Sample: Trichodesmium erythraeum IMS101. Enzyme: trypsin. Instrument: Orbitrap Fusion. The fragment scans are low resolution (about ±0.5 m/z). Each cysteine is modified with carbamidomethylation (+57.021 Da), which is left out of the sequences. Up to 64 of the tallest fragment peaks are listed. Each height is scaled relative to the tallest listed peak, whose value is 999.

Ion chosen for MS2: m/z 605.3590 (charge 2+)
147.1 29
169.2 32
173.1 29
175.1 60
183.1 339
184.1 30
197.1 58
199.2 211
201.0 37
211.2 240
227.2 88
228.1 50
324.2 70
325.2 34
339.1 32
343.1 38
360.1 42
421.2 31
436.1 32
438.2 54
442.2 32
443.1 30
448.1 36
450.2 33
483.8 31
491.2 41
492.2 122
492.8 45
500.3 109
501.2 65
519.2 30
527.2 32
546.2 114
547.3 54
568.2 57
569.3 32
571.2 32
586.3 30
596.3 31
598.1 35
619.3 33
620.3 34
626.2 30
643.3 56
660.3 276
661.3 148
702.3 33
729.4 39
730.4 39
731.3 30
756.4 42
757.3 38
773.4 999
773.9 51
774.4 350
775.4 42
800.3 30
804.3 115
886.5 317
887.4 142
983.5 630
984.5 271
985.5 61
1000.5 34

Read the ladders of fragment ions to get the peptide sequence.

In neutral form, the 2+ precursor at m/z 605.3590 has a mass of 1208.703 Da.

Stepping through the y ions from the C-terminus, beginning from water plus a proton (19.018):
y1 175.1: +156.1 = R
y3 360.1: +185.0 = a gap that fits A + N, or G + K/Q (order open)
y4 546.2: +186.1 = W
y5 660.3: +114.1 = N
y6 773.4: +113.1 = L/I
y7 886.5: +113.1 = L/I
y8 983.5: +97.0 = P
Taking the last y ion from MH+ leaves 226.2 = a gap that fits E + P, or L/I + L/I (order open)

b series | from N-terminus | start H+ (1.007):
b2 227.2: +226.2 = a gap that fits E + P, or L/I + L/I (order open)
b3 324.2: +97.0 = P

The steps fix [gap 226.2]PLLNW[gap 185.0]R, where a mass stands for residues that they leave open. L stands for leucine or isoleucine, which have the same mass.

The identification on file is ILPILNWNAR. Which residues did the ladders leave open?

The gap of 226.2 is IL, calculated 226.168.
The gap of 185.0 is NA, calculated 185.080.
The peptide's calculated mass is 1208.703 Da.

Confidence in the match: 99%
Fragment ions:
- y6, 773.4
- y8, 983.5
- y7, 886.5
- y5, 660.3
- y8 isotope, 984.5
- a2, 199.2
- y5 isotope, 661.3
- y7 isotope, 887.4
- y8^2, 492.2
- y4, 546.2
- b2, 227.2
- b3, 324.2
- y1, 175.1
- y5-NH3, 643.3
- y4 isotope, 547.3
- y3, 360.1
- y6-NH3, 756.4
- y3-NH3, 343.1